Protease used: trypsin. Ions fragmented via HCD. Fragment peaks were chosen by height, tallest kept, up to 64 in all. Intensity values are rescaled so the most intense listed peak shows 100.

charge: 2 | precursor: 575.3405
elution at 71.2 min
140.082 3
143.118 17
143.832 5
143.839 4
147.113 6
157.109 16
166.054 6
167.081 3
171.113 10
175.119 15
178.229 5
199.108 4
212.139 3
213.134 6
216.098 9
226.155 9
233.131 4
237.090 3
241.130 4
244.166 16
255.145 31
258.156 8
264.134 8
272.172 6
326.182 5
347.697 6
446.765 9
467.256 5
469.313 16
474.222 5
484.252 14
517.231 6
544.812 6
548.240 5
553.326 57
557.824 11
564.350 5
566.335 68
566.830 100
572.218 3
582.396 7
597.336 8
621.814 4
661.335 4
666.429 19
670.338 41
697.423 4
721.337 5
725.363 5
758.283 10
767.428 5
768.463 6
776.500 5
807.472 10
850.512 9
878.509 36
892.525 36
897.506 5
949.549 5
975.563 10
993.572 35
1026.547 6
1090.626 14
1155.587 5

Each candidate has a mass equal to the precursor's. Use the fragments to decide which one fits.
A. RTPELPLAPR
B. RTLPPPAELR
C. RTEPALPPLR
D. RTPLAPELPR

Choose A, RTPELPLAPR. In terms of matched b and y ions, the counts are 13 for A, 6 for B, 8 for C and 8 for D.

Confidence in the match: 99%
Identified fragments: 157.109 -> y1-18, 171.113 -> int TP-28, 175.119 -> y1, 199.108 -> int TP, 241.130 -> b2-17, 255.145 -> y2-17, 258.156 -> b2, 272.172 -> y2, 326.182 -> y3-17, 347.697 -> b6^2, 446.765 -> y8^2, 484.252 -> b4, 566.335 -> p-18^2, 566.830 -> p-17^2, 597.336 -> b5, 666.429 -> y6, 807.472 -> b7, 850.512 -> a8, 878.509 -> b8, 892.525 -> y8, 975.563 -> b9, 993.572 -> y9